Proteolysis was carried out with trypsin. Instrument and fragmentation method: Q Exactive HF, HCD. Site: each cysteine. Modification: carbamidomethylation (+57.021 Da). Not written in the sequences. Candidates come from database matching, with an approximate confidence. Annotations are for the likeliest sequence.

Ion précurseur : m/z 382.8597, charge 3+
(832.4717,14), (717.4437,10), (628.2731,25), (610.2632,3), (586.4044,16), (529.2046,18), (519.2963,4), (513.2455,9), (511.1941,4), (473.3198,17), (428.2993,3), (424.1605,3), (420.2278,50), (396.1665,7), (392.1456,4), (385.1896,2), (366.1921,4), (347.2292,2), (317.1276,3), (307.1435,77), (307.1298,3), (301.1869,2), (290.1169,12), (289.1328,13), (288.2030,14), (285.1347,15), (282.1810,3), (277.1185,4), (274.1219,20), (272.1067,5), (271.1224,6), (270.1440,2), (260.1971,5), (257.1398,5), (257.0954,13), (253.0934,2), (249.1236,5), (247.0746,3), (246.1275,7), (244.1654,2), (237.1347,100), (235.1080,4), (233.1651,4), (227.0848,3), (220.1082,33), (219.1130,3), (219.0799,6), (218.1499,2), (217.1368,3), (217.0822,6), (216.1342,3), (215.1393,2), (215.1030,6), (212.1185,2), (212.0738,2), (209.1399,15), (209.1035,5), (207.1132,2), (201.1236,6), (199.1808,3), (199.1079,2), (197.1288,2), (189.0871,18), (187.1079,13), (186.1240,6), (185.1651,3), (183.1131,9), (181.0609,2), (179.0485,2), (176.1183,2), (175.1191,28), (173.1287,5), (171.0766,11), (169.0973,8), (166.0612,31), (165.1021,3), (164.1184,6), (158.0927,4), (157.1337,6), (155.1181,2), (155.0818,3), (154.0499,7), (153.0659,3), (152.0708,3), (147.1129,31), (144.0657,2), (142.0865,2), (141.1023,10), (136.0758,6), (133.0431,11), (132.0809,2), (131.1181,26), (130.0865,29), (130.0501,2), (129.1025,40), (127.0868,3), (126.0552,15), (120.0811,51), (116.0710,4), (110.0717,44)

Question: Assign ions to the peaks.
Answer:
ion	m/z
y1 +K	147.1129
y2 +C	307.1435
y3 +L	420.2278
y4 +V	519.2963
b2 +VH	237.1347
b4 +FE	513.2455
b5 +D	628.2731
y1-H2O	129.1025
y1-NH3	130.0865
y2-H2O	289.1328
y2-NH3	290.1169
b3-H2O	366.1921
b5-H2O	610.2632
a2	209.1399
internal-DV-CO	187.1079
internal-DV	215.1030
internal-LC-CO	246.1275
internal-FE-CO	249.1236
internal-HF-CO	257.1398
internal-LC	274.1219
internal-FE	277.1185
internal-HF	285.1347
internal-FED	392.1456
internal-HFED	529.2046
H immonium	110.0717
F immonium	120.0811
C(cam) immonium	133.0431

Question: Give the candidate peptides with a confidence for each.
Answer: VHFEDVLCK
Probability: 99%
Other contenders: none

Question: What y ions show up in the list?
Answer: y1, y2, y3 and y4.

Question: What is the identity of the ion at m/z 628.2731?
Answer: Ion: b5. m/z: 628.2731. Corresponds to the first 5 residues (VHFED), charge 1+.

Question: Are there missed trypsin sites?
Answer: None.